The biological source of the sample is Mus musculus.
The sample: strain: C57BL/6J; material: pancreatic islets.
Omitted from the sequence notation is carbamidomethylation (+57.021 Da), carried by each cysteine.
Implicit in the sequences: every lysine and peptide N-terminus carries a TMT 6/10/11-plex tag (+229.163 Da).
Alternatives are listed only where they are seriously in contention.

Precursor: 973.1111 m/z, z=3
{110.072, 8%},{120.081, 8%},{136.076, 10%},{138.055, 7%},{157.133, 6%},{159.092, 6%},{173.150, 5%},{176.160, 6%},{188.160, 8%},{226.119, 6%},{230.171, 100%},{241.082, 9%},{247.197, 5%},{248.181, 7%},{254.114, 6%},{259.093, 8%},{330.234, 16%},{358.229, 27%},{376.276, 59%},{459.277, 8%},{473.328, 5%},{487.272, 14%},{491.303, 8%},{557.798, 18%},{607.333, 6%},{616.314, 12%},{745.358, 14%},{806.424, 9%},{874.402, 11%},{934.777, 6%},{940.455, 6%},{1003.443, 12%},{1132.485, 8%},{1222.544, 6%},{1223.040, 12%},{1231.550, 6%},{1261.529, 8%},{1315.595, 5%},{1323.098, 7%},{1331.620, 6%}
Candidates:
#1 QEEEEEEEERLS[Phospho]REWEDK (99%)
Monoisotopic mass: 2916.3068 Da
Bonds covered: 11 of 17
Source protein: Chromogranin-A (Chga, P26339)
Measured neutral mass: 2916.311 Da
Peak identities: 159.092 immonium W | 230.171 intact tag | 241.082 int EE-H2O | 259.093 int EE | 330.234 a1+ | 358.229 b1+ | 376.276 y1+ | 459.277 a2+ | 487.272 b2+ | 491.303 y2+ | 616.314 b3+ | 745.358 b4+ | 806.424 y4+ | 874.402 b5+ | 940.455 parent-H3PO4+++ | 1003.443 b6+ | 1132.485 b7+ | 1222.544 b17-H3PO4++ | 1223.040 b17-H3PO4++ isotope | 1261.529 b8+